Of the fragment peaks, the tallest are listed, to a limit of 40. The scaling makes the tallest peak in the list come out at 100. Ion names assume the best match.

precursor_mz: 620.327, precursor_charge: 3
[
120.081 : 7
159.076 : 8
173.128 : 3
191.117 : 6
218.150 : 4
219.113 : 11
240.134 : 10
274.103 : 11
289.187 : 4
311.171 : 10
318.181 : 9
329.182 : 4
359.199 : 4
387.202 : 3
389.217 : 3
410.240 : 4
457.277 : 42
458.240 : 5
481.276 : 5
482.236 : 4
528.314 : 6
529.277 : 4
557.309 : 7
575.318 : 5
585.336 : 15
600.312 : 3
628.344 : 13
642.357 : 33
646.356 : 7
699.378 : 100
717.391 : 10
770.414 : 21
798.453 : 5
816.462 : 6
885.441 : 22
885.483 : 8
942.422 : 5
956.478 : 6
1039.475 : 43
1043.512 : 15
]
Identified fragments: 218.150 (y2 +AK); 289.187 (y3 +A); 457.277 (y5 +PA); 528.314 (y6 +A); 585.336 (y7 +G); 642.357 (y8 +G); 699.378 (y9 +G); 770.414 (y10 +A); 885.441 (y11 +D); 956.478 (y12 +A); 1043.512 (y13 +S); 219.113 (b2 +FA); 318.181 (b3 +V); 389.217 (b4 +A); 575.318 (b6 +SV); 646.356 (b7 +A); 717.391 (b8 +A); 816.462 (b9 +V); 458.240 (b5-H2O); 557.309 (b6-H2O); 628.344 (b7-H2O); 798.453 (b9-H2O); 885.483 (b10-H2O); 191.117 (a2); 159.076 (internal-AS); 240.134 (internal-APA); 274.103 (internal-SAD); 311.171 (internal-APAA); 329.182 (internal-AVAS); 120.081 (imm. F)
Possible peptides:
#1 FAVASVAAVSADAGGGAPAAAK (99%)
Elemental formula: C81H131N23O27
Monoisotopic mass: 1857.9585 Da
Share of listed intensity explained: 84%
Cleavages seen: 17 of 21
Order taken from the database: F1-A2, S5-V6, P18-A19, A21-K22

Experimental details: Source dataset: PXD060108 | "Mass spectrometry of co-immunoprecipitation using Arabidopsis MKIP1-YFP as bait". The sample was prepared from Arabidopsis thaliana. For digestion, trypsin was used. Spectra from Q Exactive. Fragment m/z values are singly charged equivalents where a charge could be assigned, and as recorded otherwise.